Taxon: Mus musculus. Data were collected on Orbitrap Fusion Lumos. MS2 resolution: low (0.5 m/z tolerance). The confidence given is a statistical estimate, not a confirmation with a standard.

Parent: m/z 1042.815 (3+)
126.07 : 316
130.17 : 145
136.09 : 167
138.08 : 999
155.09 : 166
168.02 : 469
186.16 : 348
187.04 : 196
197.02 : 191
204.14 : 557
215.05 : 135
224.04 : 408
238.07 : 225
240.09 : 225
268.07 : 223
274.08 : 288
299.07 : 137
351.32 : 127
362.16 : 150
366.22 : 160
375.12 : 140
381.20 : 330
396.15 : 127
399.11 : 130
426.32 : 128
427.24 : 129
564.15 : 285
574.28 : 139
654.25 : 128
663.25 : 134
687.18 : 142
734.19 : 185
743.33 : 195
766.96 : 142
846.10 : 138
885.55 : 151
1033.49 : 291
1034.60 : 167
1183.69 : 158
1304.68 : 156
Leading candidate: unknown